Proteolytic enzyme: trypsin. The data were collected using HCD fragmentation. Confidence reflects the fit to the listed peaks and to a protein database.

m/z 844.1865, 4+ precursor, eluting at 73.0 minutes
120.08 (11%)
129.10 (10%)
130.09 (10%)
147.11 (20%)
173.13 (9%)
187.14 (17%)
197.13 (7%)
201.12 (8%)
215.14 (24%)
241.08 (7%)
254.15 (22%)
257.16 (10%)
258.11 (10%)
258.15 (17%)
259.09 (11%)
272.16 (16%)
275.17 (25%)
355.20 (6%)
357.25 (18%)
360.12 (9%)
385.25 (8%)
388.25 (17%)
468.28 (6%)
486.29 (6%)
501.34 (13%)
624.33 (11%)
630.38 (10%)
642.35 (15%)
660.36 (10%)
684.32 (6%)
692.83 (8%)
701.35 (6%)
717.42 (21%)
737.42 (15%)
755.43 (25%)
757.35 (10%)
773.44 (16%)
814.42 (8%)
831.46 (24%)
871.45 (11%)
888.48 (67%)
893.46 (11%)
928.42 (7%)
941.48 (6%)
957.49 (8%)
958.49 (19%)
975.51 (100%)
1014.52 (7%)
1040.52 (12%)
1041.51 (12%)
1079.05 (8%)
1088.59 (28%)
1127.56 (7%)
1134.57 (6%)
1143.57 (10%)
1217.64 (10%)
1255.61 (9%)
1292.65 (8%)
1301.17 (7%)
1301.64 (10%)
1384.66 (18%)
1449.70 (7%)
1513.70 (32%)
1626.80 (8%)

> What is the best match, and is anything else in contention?
LTGLTSSIPDM[Oxidation]ILGHLFSQEELSGNSELIQK, firm, 99%

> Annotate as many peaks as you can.
120.08 → imm. F
129.10 → y1-H2O
130.09 → y1-NH3
147.11 → y1
173.13 → internal-SI-CO
187.14 → a2
197.13 → b2-H2O
201.12 → internal-SI
215.14 → b2
241.08 → internal-EE-H2O
254.15 → b3-H2O
257.16 → y2-H2O
258.11 → internal-QE
258.15 → y2-NH3
259.09 → internal-EE
272.16 → b3
275.17 → y2
357.25 → a4
360.12 → internal-PDM[Oxidation]
385.25 → b4
388.25 → y3
468.28 → b5-H2O
486.29 → b5
501.34 → y4
630.38 → y5
642.35 → b7-H2O
660.36 → b7
717.42 → y6
755.43 → b8-H2O
773.44 → b8
831.46 → y7
871.45 → y8-NH3
888.48 → y8
941.48 → b18-H2O 2+
957.49 → y9-H2O
958.49 → y9-NH3
975.51 → y9
1014.52 → b19 2+
1079.05 → b20 2+
1088.59 → y10
1134.57 → b21-H2O 2+
1143.57 → b21 2+
1217.64 → y11

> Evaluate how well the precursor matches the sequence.
The calculated m/z is 844.1853, so the error is +1.4 ppm.